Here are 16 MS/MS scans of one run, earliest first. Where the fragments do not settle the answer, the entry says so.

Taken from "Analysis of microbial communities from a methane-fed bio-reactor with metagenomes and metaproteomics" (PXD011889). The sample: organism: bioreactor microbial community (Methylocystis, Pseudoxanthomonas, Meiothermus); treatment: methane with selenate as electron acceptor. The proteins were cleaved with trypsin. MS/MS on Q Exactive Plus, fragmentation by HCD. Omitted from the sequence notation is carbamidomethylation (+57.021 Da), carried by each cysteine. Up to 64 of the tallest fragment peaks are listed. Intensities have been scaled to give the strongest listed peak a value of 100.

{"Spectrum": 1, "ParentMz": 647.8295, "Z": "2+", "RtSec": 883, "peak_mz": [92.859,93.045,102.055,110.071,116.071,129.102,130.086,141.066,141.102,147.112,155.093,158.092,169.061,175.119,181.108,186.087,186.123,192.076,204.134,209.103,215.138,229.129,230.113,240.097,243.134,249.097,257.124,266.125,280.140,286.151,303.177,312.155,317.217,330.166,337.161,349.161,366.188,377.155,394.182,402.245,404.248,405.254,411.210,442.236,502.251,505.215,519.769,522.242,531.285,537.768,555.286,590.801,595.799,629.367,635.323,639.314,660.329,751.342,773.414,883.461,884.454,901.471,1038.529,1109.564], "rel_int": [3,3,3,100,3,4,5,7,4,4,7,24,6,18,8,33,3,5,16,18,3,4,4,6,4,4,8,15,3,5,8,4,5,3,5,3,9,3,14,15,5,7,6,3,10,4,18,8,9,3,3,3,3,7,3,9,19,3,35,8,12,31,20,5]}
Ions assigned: 102.055 [imm. E], 110.071 [imm. H], 158.092 [a2+], 169.061 [b2-NH3+], 175.119 [y1+], 181.108 [internal-AH-CO], 186.087 [b2+], 209.103 [internal-AH], 215.138 [internal-IE-CO], 229.129 [a3+], 240.097 [b3-NH3+], 243.134 [internal-IE], 257.124 [b3+], 266.125 [internal-HQ], 280.140 [internal-AAH], 286.151 [y3-NH3+], 303.177 [y3+], 337.161 [internal-AHQ], 366.188 [a4+], 377.155 [b4-NH3+], 394.182 [b4+], 402.245 [y4+], 442.236 [y8-H2O++], 505.215 [b5-NH3+], 519.769 [y9++], 522.242 [b5+], 531.285 [y5+], 555.286 [y10++], 590.801 [y11++], 635.323 [b6+], 639.314 [parent-NH3++], 660.329 [y6+], 773.414 [y7+], 883.461 [y8-H2O+], 901.471 [y8+], 1038.529 [y9+], 1109.564 [y10+]
First choice: NAAHQIEEVGAR
Certainty: leaning, 75%
Other contenders: none in contention
Measured neutral mass: 1293.644 Da

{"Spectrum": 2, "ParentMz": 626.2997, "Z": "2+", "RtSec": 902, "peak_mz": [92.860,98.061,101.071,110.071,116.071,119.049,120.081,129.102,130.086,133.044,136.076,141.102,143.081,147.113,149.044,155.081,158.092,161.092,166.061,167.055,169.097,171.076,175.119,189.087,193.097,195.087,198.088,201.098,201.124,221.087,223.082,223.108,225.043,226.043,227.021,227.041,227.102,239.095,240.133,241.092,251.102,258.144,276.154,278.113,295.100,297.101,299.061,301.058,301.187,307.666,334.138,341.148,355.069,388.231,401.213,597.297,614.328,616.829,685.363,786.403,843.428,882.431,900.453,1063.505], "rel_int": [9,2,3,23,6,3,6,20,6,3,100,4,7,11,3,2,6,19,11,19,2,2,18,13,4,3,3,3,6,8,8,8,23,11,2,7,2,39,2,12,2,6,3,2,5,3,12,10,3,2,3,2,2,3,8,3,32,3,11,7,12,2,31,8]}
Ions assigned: no assignments
First choice: no reliable match
Measured neutral mass: 1250.585 Da

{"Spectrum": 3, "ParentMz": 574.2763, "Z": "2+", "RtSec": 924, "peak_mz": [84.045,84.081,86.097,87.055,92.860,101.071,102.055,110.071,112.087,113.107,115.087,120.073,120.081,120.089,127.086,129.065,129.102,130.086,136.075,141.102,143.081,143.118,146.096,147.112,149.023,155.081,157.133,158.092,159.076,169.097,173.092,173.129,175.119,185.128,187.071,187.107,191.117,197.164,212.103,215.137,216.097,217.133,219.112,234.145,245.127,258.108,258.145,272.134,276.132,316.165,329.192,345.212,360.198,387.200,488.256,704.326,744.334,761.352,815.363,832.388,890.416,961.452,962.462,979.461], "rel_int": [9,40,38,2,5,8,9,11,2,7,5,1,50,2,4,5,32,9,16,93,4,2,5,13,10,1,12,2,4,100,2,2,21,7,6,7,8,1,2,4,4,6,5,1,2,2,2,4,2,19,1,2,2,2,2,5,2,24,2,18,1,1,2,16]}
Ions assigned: 84.045 [imm. E-H2O], 87.055 [imm. N], 101.071 [imm. Q], 102.055 [imm. E], 112.087 [imm. R-NH3], 120.081 [imm. F], 129.065 [internal-AG], 141.102 [a2+], 158.092 [y1-NH3+], 159.076 [internal-GE-CO], 169.097 [b2+], 175.119 [y1+], 187.071 [internal-GE], 191.117 [internal-AF-CO], 216.097 [internal-SQ], 219.112 [internal-AF], 258.108 [internal-AGE], 272.134 [y2-NH3+], 276.132 [internal-FAG], 316.165 [b3+], 360.198 [y3+], 387.200 [b4+], 488.256 [y4+], 704.326 [y6+], 761.352 [y7+], 815.363 [y8-NH3+], 832.388 [y8+], 961.452 [y9-H2O+], 979.461 [y9+]
First choice: [Delta:H(2)C(2)]-AAFAGESQANR
Certainty: fairly confident, 85%
Other contenders: none in contention
Mods: an acetaldehyde adduct on the N-terminus
Intensity explained: 62%
Cleavages seen: 7 of 10
Measured neutral mass: 1146.538 Da
Stretches of unproven order: A1-A2, E6-S7, A9-N10

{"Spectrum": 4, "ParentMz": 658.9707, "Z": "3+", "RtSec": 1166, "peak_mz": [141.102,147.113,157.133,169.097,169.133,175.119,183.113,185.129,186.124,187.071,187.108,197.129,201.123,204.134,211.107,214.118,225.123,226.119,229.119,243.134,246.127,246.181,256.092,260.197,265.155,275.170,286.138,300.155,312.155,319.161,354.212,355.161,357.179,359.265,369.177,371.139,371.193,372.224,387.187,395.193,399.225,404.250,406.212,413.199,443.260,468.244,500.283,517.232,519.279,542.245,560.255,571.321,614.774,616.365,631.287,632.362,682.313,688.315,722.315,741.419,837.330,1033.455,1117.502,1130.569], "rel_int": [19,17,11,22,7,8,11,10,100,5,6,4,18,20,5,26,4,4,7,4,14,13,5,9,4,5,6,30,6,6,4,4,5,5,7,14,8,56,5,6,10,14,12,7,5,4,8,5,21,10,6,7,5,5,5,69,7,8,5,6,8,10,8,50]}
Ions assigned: 147.113 [y1+], 186.124 [y2-H2O+], 187.108 [y2-NH3+], 201.123 [a2+], 204.134 [y2+], 211.107 [b2-H2O+], 229.119 [b2+], 319.161 [y3+], 371.139 [b3-H2O+], 614.774 [y11-NH3++], 682.313 [y6+], 1117.502 [y10+]
First choice: EVCLLDQPSNHPEHN[Deamidated]GK
Certainty: fairly confident, 85%
Other contenders: none in contention
Mods: deamidation on N15
Intensity explained: 26%
Cleavages seen: 6 of 16
Source protein: Elongation factor Ts (tsf, A0A9W6LSS5)
Measured neutral mass: 1973.890 Da
Stretches of unproven order: E1-V2, C3-Q7, P8-H11, P12-H14

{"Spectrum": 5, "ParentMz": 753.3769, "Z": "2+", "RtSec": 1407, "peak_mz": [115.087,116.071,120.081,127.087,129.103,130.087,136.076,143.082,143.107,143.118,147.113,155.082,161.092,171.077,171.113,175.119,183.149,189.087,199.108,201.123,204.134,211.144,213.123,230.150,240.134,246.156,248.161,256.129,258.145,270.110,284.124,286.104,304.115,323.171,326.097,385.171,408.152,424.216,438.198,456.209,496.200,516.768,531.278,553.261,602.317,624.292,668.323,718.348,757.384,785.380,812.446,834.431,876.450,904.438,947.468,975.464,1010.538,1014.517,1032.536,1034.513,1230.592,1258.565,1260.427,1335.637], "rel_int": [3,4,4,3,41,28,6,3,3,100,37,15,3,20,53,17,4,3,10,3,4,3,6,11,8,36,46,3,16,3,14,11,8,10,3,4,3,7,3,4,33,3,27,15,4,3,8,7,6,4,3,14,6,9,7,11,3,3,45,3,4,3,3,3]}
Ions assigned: 127.087 [internal-PG-CO], 129.103 [y1-H2O+], 130.087 [y1-NH3+], 143.118 [a2+], 147.113 [y1+], 155.082 [internal-PG], 161.092 [internal-ST-CO], 171.077 [internal-ST-H2O], 171.113 [b2+], 183.149 [internal-PI-CO], 189.087 [internal-ST], 199.108 [internal-PT], 201.123 [internal-LS], 211.144 [internal-PI], 230.150 [a3+], 240.134 [b3-H2O+], 248.161 [y2+], 258.145 [b3+], 284.124 [internal-PGE], 326.097 [internal-STD[Cation:Na]], 385.171 [internal-PGET], 496.200 [b5+], 531.278 [y5+], 602.317 [y6+], 668.323 [y13++], 812.446 [y8+], 904.438 [b9+], 975.464 [b10+], 1230.592 [y12-H2O+], 1335.637 [y13+]
First choice: GLSTDPTPIAPGETK with a sodium ion in place of a proton (+21.982 Da); the site is not settled
Certainty: fairly confident, 90%
Other contenders: none in contention
Source protein: Methane monooxygenase/ammonia monooxygenase subunit B (F7D13_05015, A0ABX6EKH0)
Measured neutral mass: 1504.739 Da

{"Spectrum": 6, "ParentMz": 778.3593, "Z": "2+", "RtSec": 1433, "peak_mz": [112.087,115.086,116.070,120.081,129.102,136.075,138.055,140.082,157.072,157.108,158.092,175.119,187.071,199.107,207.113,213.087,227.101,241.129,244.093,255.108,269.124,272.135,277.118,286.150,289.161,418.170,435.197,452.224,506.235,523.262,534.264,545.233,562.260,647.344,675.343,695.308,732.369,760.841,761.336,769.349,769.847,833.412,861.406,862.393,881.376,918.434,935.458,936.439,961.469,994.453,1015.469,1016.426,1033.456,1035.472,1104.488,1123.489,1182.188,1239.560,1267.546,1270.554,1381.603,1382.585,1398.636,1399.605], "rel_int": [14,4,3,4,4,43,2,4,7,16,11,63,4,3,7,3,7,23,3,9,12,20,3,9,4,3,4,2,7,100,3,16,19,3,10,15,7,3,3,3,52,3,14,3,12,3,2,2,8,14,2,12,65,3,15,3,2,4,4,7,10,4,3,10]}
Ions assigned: no assignments
First choice: unidentified
Measured neutral mass: 1554.704 Da

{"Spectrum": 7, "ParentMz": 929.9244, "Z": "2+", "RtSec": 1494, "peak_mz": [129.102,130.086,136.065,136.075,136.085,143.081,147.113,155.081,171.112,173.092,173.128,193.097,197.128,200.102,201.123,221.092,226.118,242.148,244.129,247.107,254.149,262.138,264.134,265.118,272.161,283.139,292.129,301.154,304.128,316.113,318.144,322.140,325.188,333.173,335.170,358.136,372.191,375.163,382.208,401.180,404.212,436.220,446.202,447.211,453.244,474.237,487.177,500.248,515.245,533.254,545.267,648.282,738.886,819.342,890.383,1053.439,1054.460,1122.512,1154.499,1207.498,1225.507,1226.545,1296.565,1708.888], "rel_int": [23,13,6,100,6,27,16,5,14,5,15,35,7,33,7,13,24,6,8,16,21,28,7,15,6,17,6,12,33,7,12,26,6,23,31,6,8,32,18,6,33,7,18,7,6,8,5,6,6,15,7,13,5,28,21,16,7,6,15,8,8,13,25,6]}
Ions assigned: 129.102 [y1-H2O+], 130.086 [y1-NH3+], 136.075 [imm. Y], 143.081 [b2+], 147.113 [y1+], 155.081 [internal-AT-H2O], 171.112 [internal-VA], 173.092 [internal-AT], 173.128 [internal-TV-CO], 193.097 [internal-GY-CO], 200.102 [b3+], 201.123 [internal-TV], 221.092 [internal-GY], 242.148 [internal-VAA], 244.129 [y2-H2O+], 247.107 [internal-YT-H2O], 254.149 [internal-TVA-H2O], 262.138 [y2+], 265.118 [internal-YT], 272.161 [internal-TVA], 292.129 [internal-AGY], 304.128 [internal-GYT-H2O], 316.113 [internal-DEA], 322.140 [internal-GYT], 333.173 [y3+], 358.136 [internal-AGND], 404.212 [y4+], 446.202 [b5-H2O+], 515.245 [y5-H2O+], 533.254 [y5+], 545.267 [b6-H2O+], 648.282 [y6+], 819.342 [y8+], 890.383 [y9+], 1053.439 [y10+], 1154.499 [y11+], 1296.565 [y13+]
First choice: AAGYTVAATYAGNDEAAN[Deamidated]K
Certainty: confident, 98%
Other contenders: none in contention
Mods: deamidation on N18
Intensity explained: 71%
Cleavages seen: 13 of 18
Source protein: Acetoacetyl-CoA reductase (phbB, A0A3G8M1I9)
Measured neutral mass: 1857.834 Da
Stretches of unproven order: Y4-V6, G12-N13

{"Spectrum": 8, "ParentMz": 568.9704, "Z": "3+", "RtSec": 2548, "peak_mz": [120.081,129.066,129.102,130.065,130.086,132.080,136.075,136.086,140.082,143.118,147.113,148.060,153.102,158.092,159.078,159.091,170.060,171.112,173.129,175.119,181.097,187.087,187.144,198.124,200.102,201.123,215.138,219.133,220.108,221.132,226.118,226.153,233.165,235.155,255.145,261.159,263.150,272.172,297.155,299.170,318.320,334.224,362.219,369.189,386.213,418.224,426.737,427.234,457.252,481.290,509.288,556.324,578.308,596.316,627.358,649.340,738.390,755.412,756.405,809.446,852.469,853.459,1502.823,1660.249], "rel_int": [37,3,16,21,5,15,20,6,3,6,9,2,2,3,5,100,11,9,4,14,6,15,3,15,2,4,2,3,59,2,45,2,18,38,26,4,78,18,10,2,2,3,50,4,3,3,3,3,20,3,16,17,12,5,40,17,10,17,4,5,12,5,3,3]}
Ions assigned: 120.081 [imm. F], 132.080 [b2++], 143.118 [internal-AV-CO], 158.092 [y1-NH3+], 159.078 [internal-SA], 159.091 [imm. W], 171.112 [internal-AV], 175.119 [y1+], 198.124 [internal-PQ-CO], 200.102 [internal-QA], 226.118 [internal-PQ], 235.155 [a2+], 255.145 [b4++], 263.150 [b2+], 272.172 [y2+], 297.155 [internal-PQA], 299.170 [internal-QAV], 334.224 [a3+], 362.219 [b3+], 369.189 [y3-NH3+], 386.213 [y3+], 426.737 [y8++], 427.234 [y8++ iso1], 457.252 [y4+], 481.290 [a4+], 509.288 [b4+], 556.324 [y5+], 578.308 [b5-H2O+], 596.316 [b5+], 627.358 [y6+], 649.340 [b6-H2O+], 738.390 [y7-NH3+], 755.412 [y7+], 852.469 [y8+]
First choice: [Delta:H(2)C(2)]-VHVFSAWPQAVANPR
Certainty: fairly confident, 90%
Other contenders: none in contention
Mods: an acetaldehyde adduct on the N-terminus
Intensity explained: 73%
Cleavages seen: 12 of 14
Source protein: Methane monooxygenase/ammonia monooxygenase subunit B (LMG27198_06180, A0A9W6GU36)
Measured neutral mass: 1703.889 Da
Stretches of unproven order: V1-H2, A6-W7

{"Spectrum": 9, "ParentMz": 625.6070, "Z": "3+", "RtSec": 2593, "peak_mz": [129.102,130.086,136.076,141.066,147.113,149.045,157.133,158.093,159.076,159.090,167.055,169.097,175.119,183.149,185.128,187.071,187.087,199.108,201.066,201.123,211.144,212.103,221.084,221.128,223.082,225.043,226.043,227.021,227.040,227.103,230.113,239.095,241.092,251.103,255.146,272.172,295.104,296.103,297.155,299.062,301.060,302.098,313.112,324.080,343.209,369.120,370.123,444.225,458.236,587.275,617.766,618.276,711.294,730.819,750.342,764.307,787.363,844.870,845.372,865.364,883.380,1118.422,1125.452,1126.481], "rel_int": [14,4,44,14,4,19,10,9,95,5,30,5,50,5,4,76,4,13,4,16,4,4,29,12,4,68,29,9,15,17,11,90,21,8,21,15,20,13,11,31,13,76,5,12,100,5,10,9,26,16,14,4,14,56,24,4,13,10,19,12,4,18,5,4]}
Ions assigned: 136.076 [imm. Y], 158.093 [y1-NH3+], 159.076 [a2+], 169.097 [internal-AP], 175.119 [y1+], 183.149 [internal-LP-CO], 187.071 [b2+], 211.144 [internal-LP], 255.146 [y2-NH3+], 272.172 [y2+], 302.098 [b3+], 343.209 [y3+], 458.236 [y4+], 587.275 [y5+], 711.294 [internal-PE[Cation:Na]TFVD], 730.819 [y12++], 750.342 [y6+], 764.307 [b7+], 787.363 [y13++], 844.870 [y14++], 845.372 [y14++ iso1], 865.364 [y7+]
First choice: DADLPETFVDYEDAPR, carrying a sodium ion in place of a proton (+21.982 Da) at an undetermined site
Certainty: fairly confident, 90%
Other contenders: none in contention
Measured neutral mass: 1873.799 Da

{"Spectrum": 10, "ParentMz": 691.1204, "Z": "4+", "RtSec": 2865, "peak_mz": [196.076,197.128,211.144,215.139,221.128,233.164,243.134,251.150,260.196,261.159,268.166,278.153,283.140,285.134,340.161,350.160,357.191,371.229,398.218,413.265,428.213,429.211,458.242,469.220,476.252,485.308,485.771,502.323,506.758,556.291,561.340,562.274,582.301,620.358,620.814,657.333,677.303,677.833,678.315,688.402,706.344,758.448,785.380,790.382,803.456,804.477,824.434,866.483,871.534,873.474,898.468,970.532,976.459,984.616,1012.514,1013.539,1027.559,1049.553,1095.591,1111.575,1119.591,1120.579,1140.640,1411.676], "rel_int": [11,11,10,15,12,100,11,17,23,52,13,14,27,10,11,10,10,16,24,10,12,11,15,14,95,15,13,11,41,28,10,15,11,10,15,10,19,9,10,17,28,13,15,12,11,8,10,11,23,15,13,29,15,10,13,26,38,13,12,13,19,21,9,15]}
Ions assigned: 260.196 [y2+], 268.166 [internal-GPI], 283.140 [internal-PGQ], 340.161 [internal-GPGQ], 350.160 [b2+], 371.229 [y3-H2O+], 429.211 [internal-WIE], 469.220 [internal-PGQW], 485.771 [y8++], 502.323 [y4+], 506.758 [b8++], 556.291 [b9++], 582.301 [internal-PGQWI], 620.814 [b10++], 677.833 [b12++], 688.402 [y5+], 706.344 [b13++], 785.380 [b6+], 866.483 [y17-H2O++], 873.474 [y7+], 898.468 [b7+], 970.532 [y8+], 1012.514 [b8+], 1027.559 [y9+], 1111.575 [b9+], 1140.640 [y10+], 1411.676 [b13+]
First choice: [Delta:H(2)C(2)]-WHVHAQINVEGGGPIIGPGQWIEIK
Certainty: fairly confident, 85%
Other contenders: none in contention
Mods: an acetaldehyde adduct on the N-terminus
Intensity explained: 40%
Cleavages seen: 15 of 24
Source protein: Methane monooxygenase/ammonia monooxygenase subunit B (LMG27198_06180, A0A9W6GU36)
Measured neutral mass: 2760.452 Da
Stretches of unproven order: W1-H2, V3-Q6, P14-I15, G19-Q20, I22-E23, I24-K25

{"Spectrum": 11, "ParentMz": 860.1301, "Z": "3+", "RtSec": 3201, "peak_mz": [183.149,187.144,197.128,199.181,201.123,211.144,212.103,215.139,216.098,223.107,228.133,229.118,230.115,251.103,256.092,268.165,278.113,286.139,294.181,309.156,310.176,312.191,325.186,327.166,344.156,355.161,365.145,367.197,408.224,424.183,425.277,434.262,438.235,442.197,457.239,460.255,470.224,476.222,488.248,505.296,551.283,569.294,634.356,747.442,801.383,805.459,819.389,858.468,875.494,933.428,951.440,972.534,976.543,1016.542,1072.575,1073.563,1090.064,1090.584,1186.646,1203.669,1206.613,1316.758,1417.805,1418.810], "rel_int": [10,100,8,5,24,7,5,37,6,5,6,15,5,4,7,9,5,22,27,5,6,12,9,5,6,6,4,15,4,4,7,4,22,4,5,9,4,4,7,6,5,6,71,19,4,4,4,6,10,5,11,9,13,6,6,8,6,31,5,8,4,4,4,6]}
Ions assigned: 201.123 [a2+], 229.118 [b2+], 286.139 [b3+], 434.262 [y4+], 505.296 [y5+], 858.468 [y9-NH3+], 875.494 [y9+], 972.534 [y10+], 1016.542 [y19++], 1090.064 [y20++]
First choice: DLGLFAN[Deamidated]LRPAICYPALADASSLK via the M+1 peak
Certainty: tentative, 45%
Other contenders: DLGLFANLRPAICYPALADASSLK via the M+2 peak [doubtful, 25%]
Measured neutral mass: 2577.368 Da (M+1 peak)

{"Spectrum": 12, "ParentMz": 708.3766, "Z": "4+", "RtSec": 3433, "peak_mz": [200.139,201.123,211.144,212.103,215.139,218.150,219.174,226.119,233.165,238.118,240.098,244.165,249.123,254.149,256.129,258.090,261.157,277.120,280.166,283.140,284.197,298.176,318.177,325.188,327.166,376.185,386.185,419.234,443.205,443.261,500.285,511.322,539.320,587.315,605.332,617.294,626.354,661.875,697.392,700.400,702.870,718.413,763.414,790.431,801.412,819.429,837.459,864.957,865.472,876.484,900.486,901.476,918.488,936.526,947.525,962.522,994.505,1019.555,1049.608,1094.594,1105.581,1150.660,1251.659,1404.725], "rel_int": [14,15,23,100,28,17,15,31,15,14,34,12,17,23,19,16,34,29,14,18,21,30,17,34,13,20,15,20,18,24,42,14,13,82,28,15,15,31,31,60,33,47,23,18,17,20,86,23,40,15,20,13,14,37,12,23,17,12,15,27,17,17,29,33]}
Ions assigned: 200.139 [y2-H2O+], 201.123 [y2-NH3+], 215.139 [internal-TL], 218.150 [y2+], 226.119 [internal-PQ], 233.165 [internal-LF-CO], 249.123 [internal-FE-CO], 261.157 [internal-LF], 277.120 [internal-FE], 283.140 [internal-GPQ], 376.185 [internal-LFN[Deamidated]], 419.234 [y8++], 443.261 [y4+], 500.285 [y5+], 587.315 [y6+], 605.332 [b5+], 626.354 [y12++], 661.875 [y13++], 697.392 [y14++], 700.400 [y7+], 718.413 [b6+], 790.431 [y15++], 837.459 [y8+], 865.472 [b7+], 901.476 [y24+++], 936.526 [y9+], 1049.608 [y10+], 1150.660 [y11+]
First choice: KTLFN[Deamidated]IFEQEWAATTLVHISGPQAK
Certainty: fairly confident, 90%
Other contenders: none in contention
Mods: deamidation on N5
Intensity explained: 52%
Cleavages seen: 17 of 24
Source protein: ABC transporter ATP-binding protein/permease (EHO51_18765, A0A3G8MAH3)
Measured neutral mass: 2829.477 Da
Stretches of unproven order: T2-N5, E8-E10, P22-Q23, A24-K25

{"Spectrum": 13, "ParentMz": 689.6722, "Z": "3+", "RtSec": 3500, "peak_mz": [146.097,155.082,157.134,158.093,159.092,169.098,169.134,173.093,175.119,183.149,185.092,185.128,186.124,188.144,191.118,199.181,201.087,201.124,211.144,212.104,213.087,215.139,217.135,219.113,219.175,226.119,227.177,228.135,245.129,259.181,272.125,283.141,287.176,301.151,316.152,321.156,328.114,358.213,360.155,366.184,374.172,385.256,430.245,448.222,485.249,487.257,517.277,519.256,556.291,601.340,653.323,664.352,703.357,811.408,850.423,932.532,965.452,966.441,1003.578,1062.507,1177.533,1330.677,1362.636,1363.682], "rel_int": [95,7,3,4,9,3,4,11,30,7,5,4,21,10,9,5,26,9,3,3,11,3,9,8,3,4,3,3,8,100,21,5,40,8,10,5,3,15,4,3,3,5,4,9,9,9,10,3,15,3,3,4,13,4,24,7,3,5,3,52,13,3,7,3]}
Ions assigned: 158.093 [y1-NH3+], 173.093 [internal-AE-CO], 175.119 [y1+], 185.092 [internal-DP-CO], 186.124 [internal-GK], 191.118 [internal-FA-CO], 201.087 [internal-AE], 213.087 [internal-DP], 219.113 [internal-FA], 259.181 [a2+], 272.125 [internal-AEA], 287.176 [b2+], 301.151 [internal-GKD], 321.156 [y2-NH3+], 328.114 [internal-DPD], 358.213 [b3+], 360.155 [internal-PDF], 366.184 [internal-FFA], 448.222 [internal-FGKD], 485.249 [y3+], 487.257 [b4+], 556.291 [y4+], 653.323 [y10++], 703.357 [y5+], 850.423 [y6+], 965.452 [y7+], 1062.507 [y8+], 1177.533 [y9+]
First choice: [Delta:H(2)C(2)]-IFAEAFGKDPDFFAFYR
Certainty: fairly confident, 90%
Other contenders: none in contention
Mods: an acetaldehyde adduct on the N-terminus
Intensity explained: 63%
Cleavages seen: 12 of 16
Source protein: Protein HflC (LMG27198_26030, A0A9W6GV47)
Measured neutral mass: 2065.995 Da
Stretches of unproven order: I1-F2, A5-G7, F15-Y16

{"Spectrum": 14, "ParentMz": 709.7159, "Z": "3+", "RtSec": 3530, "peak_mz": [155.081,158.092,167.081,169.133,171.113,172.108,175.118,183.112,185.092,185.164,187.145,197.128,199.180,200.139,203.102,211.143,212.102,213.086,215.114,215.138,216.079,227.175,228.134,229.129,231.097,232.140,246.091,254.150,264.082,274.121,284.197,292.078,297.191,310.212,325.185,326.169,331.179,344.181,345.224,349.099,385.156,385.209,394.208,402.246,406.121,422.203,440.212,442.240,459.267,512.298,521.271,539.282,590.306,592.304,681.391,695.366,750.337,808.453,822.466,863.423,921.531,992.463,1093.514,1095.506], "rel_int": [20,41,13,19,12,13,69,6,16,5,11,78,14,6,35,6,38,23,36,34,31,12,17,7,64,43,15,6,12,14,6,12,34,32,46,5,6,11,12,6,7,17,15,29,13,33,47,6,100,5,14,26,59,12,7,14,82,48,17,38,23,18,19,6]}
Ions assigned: 155.081 [internal-PG], 158.092 [y1-NH3+], 169.133 [a2+], 171.113 [internal-GI], 175.118 [y1+], 187.145 [internal-LT-CO], 197.128 [b2+], 199.180 [internal-LL-CO], 203.102 [internal-TE-CO], 212.102 [internal-PGG], 213.086 [internal-TE-H2O], 215.114 [y2-NH3+], 215.138 [internal-LT], 227.175 [internal-LL], 228.134 [internal-GGI], 231.097 [internal-TE], 232.140 [y2+], 246.091 [internal-MGG], 254.150 [b3+], 264.082 [internal-CM-CO], 274.121 [internal-IC], 284.197 [internal-GLL], 292.078 [internal-CM], 325.185 [internal-PGGI], 326.169 [internal-LTE-H2O], 344.181 [internal-LTE], 345.224 [y3+], 349.099 [internal-CMG], 385.209 [internal-GIE[Methyl]A], 402.246 [y4+], 406.121 [internal-CMGG], 442.240 [y5-NH3+], 459.267 [y5+], 539.282 [internal-PGGIE[Methyl]A], 590.306 [y6+], 695.366 [b8+], 750.337 [y7+], 808.453 [b9+], 863.423 [y8+], 921.531 [b10+], 992.463 [y9+], 1093.514 [y10+]
First choice: VPGGIE[Methyl]AGLLLTEICMGGLGR
Certainty: leaning, 70%
Other contenders: none in contention
Measured neutral mass: 2126.126 Da

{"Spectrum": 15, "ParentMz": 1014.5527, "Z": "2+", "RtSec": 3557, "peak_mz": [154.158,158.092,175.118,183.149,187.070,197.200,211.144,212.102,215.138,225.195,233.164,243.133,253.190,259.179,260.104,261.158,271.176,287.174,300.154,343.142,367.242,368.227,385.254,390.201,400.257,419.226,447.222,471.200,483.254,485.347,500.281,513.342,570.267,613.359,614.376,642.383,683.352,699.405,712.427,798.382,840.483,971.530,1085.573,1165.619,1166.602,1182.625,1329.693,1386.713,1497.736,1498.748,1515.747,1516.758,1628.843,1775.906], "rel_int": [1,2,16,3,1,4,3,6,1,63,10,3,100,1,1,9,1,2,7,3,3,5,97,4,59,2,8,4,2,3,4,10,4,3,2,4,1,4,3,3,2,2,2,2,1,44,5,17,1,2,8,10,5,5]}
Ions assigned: 158.092 [y1-NH3+], 175.118 [y1+], 183.149 [internal-PL-CO], 187.070 [internal-EG], 211.144 [internal-PL], 212.102 [internal-PN], 215.138 [internal-LE-CO], 225.195 [a2+], 233.164 [internal-LF-CO], 243.133 [internal-LE], 253.190 [b2+], 260.104 [internal-MQ], 261.158 [internal-LF], 271.176 [y2-NH3+], 300.154 [internal-LEG], 343.142 [internal-PNM], 367.242 [y3-H2O+], 368.227 [y3-NH3+], 385.254 [y3+], 390.201 [internal-FLE], 400.257 [b3+], 447.222 [internal-FLEG], 471.200 [internal-PNMQ], 483.254 [y4-NH3+], 485.347 [a4+], 500.281 [y4+], 513.342 [b4+], 570.267 [internal-PNMQV], 613.359 [y5+], 642.383 [b5+], 683.352 [internal-PNMQVL], 699.405 [b6+], 712.427 [y6+], 840.483 [y7+], 971.530 [y8+], 1085.573 [y9+], 1182.625 [y10+], 1329.693 [y11+], 1386.713 [y12+], 1497.736 [y13-H2O+], 1498.748 [y13-H2O+ iso1], 1515.747 [y13+], 1516.758 [y13+ iso1], 1628.843 [y14+], 1775.906 [y15+]
First choice: [Delta:H(2)C(2)]-ILFLEGFPNMQVLDPLR
Certainty: fairly confident, 90%
Other contenders: none in contention
Mods: an acetaldehyde adduct on the N-terminus
Intensity explained: 97%
Cleavages seen: 14 of 16
Measured neutral mass: 2027.091 Da
Stretches of unproven order: I1-L2, P15-L16

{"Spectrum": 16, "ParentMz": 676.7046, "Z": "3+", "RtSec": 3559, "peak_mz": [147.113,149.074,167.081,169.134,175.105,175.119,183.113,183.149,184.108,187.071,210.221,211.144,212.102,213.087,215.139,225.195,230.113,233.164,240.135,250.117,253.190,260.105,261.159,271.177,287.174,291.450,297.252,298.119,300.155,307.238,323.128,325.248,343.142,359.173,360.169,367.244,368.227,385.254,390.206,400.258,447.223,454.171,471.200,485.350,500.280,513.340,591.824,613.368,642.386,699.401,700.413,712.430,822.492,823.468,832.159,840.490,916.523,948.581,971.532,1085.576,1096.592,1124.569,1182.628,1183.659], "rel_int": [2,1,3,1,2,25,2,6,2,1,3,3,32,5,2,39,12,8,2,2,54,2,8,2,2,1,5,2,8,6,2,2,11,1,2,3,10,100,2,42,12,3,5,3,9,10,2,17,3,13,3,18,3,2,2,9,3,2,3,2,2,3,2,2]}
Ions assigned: 175.119 [y1+], 183.149 [internal-PL-CO], 184.108 [internal-PN-CO], 187.071 [internal-EG], 211.144 [internal-PL], 212.102 [internal-PN], 213.087 [internal-DP], 225.195 [a2+], 233.164 [internal-LF-CO], 253.190 [b2+], 260.105 [internal-MQ], 261.159 [internal-LF], 271.177 [y2-NH3+], 300.155 [internal-LEG], 343.142 [internal-PNM], 359.173 [internal-FPN], 367.244 [y3-H2O+], 368.227 [y3-NH3+], 385.254 [y3+], 400.258 [b3+], 447.223 [internal-FLEG], 471.200 [internal-PNMQ], 485.350 [a4+], 500.280 [y4+], 513.340 [b4+], 591.824 [y10++], 613.368 [y5+], 642.386 [b5+], 699.401 [b6+], 712.430 [y6+], 823.468 [y7-NH3+], 840.490 [y7+], 971.532 [y8+], 1085.576 [y9+], 1182.628 [y10+]
First choice: [Delta:H(2)C(2)]-ILFLEGFPNMQVLDPLR
Certainty: fairly confident, 90%
Other contenders: none in contention
Mods: an acetaldehyde adduct on the N-terminus
Intensity explained: 86%
Cleavages seen: 14 of 16
Measured neutral mass: 2027.092 Da
Stretches of unproven order: I1-L2, P15-L16